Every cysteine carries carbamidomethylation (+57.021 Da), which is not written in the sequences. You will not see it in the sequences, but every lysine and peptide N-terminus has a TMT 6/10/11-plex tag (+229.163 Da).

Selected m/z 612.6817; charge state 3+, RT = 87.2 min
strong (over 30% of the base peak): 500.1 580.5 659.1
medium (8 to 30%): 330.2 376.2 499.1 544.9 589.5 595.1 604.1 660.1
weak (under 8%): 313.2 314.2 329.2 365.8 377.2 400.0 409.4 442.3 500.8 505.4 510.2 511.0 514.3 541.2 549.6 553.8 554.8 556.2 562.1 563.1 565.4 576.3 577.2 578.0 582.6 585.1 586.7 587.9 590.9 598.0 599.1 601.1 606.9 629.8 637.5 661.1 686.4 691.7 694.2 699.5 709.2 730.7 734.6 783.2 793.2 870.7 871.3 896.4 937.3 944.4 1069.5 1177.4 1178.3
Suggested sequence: TEFWLISAPGEK
Match confidence: 99%
Modified residues: only the fixed ones; Molecular formula: C81[13C]8H136N16[15N]2O23; Calculated monoisotopic mass: 1835.0235 Da; Bond coverage: 6 of 11; Species: Mus musculus; Order not shown by the fragments: T1-W4, G10-E11
Interpreted peaks:
- y4^2, 330.2
- y1, 376.2
- y1 isotope, 377.2
- y6^2, 409.4
- b6^2, 510.2
- b7-18^2, 544.9
- b7^2, 553.8
- y3, 562.1
- y3 isotope, 563.1
- b8-18^2, 580.5
- b8^2, 589.5
- y4, 659.1
- y4 isotope, 660.1
- b4, 793.2

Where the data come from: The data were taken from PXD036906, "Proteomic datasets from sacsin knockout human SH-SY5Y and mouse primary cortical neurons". Biological source: Mus musculus. Enzyme used for proteolysis: trypsin. Spectra were acquired by CID fragmentation. Fragment masses are of low resolution, good to about 0.5 m/z.